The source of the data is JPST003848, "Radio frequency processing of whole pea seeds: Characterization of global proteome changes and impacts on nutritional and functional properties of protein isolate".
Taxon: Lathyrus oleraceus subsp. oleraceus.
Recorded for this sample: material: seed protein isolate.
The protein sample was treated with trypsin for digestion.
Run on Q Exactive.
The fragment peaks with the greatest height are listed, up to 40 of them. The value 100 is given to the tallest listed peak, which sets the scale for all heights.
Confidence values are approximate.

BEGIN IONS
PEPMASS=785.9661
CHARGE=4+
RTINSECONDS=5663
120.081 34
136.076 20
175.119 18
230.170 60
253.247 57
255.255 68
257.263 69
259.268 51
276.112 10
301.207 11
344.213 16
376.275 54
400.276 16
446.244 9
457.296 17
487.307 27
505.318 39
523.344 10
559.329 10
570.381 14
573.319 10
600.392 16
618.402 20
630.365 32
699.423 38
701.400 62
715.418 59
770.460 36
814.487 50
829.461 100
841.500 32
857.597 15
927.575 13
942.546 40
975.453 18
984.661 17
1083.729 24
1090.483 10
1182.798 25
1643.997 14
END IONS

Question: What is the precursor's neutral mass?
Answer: The neutral mass is 3139.835 Da, from (m/z − 1.00728) × 4.

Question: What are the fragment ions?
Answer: 701.400: b5 | 230.170: cleaved tag | 376.275: y1 | 814.487: b6 | 505.318: y2 | 630.365: b4 | 487.307: y6^2 | 618.402: y3 | 600.392: y3-H2O | 1643.997: y10 | 927.575: b7 | 559.329: b3 | 446.244: b2

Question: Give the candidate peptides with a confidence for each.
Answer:
#1 [TMT6plex]-DTIAALLVELNDPDTK[TMT6plex]LEIIEK[TMT6plex], almost certain, 99%

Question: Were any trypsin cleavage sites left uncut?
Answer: After K16; 1 in total.

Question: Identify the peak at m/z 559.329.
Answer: That's b3 at m/z 559.329, in other words the first 3 residues (DTI), charge 1+.

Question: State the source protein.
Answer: Pulmonary surfactant-associated protein B (KIW84_076290, A0A9D4VWD3, Pisum sativum), residues 127 to 148.

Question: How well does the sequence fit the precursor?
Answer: Calc. m/z 785.9623, error +4.9 ppm.